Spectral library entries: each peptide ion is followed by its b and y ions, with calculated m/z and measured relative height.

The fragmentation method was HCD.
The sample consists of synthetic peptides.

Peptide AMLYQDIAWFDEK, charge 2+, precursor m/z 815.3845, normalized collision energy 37
147.113,12 (y1)
203.085,100 (b2)
276.155,30 (y2)
316.169,25 (b3)
391.182,32 (y3)
479.232,1 (b4)
538.251,49 (y4)
722.318,1 (b6)
724.330,36 (y5)
795.367,33 (y6)
908.451,14 (y7)
1023.478,19 (y8)
1151.537,8 (y9)
1314.600,7 (y10)

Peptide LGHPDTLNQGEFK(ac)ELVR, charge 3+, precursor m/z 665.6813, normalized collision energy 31
175.119,25 (y1)
274.187,18 (y2)
308.172,24 (b3)
343.713,8 (y5++)
387.271,20 (y3)
417.248,25 (y6++)
424.717,15 (b8++)
488.746,9 (b9++)
516.314,52 (y4)
517.257,5 (b10++)
520.251,5 (b5)
581.778,2 (b11++)
621.299,21 (b6)
686.420,55 (y5)
734.383,36 (b7)
740.365,2 (b13++)
833.488,100 (y6)
848.426,31 (b8)
962.531,32 (y7)
976.485,8 (b9)
1019.552,74 (y8)
1033.506,8 (b10)
1147.611,10 (y9)
1162.549,12 (b11)
1261.654,2 (y10)
1309.617,7 (b12)

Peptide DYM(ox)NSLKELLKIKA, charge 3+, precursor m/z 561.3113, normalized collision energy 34
218.150,76 (y2)
279.098,36 (b2)
286.710,6 (y5++)
331.234,33 (y3)
343.252,12 (y6++)
407.773,6 (y7++)
426.133,21 (b3)
459.329,30 (y4)
471.821,18 (y8++)
499.218,9 (b8++)
540.176,3 (b4)
571.879,27 (y10++)
572.413,36 (y5)
627.208,6 (b5)
628.900,64 (y11++)
685.497,15 (y6)
702.418,100 (y12++)
732.892,3 (b12++)
783.950,6 (y13++)
814.540,15 (y7)
942.635,6 (y8)
997.430,9 (b8)

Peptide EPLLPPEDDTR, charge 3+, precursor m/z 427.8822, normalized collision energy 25
175.119,9 (y1)
227.103,8 (b2)
276.167,10 (y2)
340.187,9 (b3)
366.662,14 (y6++)
391.194,27 (y3)
415.188,100 (y7++)
453.271,33 (b4)
506.221,73 (y4)
550.324,22 (b5)
635.263,29 (y5)
732.316,37 (y6)
829.369,9 (y7)

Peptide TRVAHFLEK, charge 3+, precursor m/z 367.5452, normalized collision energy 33
147.113,24 (y1)
268.658,1 (y4++)
276.155,18 (y2)
283.164,57 (b5++)
337.187,4 (y5++)
356.698,21 (b6++)
389.239,14 (y3)
413.240,3 (b7++)
428.262,71 (b4)
477.761,2 (b8++)
536.308,13 (y4)
565.320,100 (b5)
673.367,2 (y5)
712.389,11 (b6)

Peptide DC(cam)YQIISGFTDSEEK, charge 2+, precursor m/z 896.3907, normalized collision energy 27
276.065,54 (b2)
276.155,7 (y2)
439.128,20 (b3)
492.230,11 (y4)
567.187,46 (b4)
607.257,8 (y5)
680.271,39 (b5)
708.305,13 (y6)
793.355,6 (b6)
855.373,9 (y7)
912.395,42 (y8)
999.427,92 (y9)
1112.511,100 (y10)
1225.595,46 (y11)
1353.653,19 (y12)
1516.717,7 (y13)